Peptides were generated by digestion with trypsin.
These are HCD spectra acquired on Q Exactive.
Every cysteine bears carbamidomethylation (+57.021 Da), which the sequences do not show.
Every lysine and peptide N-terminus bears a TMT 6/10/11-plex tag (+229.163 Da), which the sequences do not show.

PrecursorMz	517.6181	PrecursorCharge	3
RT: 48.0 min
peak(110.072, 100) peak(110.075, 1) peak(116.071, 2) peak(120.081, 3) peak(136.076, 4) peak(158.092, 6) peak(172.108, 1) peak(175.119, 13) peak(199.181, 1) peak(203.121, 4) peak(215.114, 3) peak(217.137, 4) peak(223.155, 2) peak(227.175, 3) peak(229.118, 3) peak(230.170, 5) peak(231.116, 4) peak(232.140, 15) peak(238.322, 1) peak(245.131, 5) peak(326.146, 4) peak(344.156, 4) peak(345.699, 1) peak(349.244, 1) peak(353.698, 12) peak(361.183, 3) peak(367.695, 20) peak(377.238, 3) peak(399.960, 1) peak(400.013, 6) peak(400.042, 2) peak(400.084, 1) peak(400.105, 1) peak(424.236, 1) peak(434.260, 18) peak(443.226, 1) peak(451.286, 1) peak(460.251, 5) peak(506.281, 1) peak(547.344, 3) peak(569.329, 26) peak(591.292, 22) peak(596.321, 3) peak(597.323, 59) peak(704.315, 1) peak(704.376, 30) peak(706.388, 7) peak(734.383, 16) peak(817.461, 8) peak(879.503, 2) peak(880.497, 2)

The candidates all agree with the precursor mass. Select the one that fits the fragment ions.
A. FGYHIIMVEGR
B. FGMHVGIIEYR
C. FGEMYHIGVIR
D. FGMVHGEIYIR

The answer is FGYHIIMVEGR, option A. Matched b and y ions by option: 13 for A, 3 for B, 3 for C and 3 for D.

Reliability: 0.99
Assignments: 110.072 [immonium H]; 120.081 [immonium F]; 136.076 [immonium Y]; 158.092 [y1-NH3]; 175.119 [y1]; 199.181 [internal II-CO]; 203.121 [internal MV-CO]; 215.114 [y2-NH3]; 217.137 [internal IM-CO]; 227.175 [internal II]; 229.118 [internal VE]; 230.170 [cleaved tag]; 231.116 [internal MV]; 232.140 [y2]; 245.131 [internal IM]; 344.156 [y3-NH3]; 349.244 [a1]; 361.183 [y3]; 367.695 [b4++]; 377.238 [b1]; 424.236 [b5++]; 434.260 [b2]; 443.226 [y4-NH3]; 460.251 [y4]; 569.329 [a3]; 591.292 [y5]; 597.323 [b3]; 704.376 [y6]; 706.388 [a4]; 734.383 [b4]; 817.461 [y7]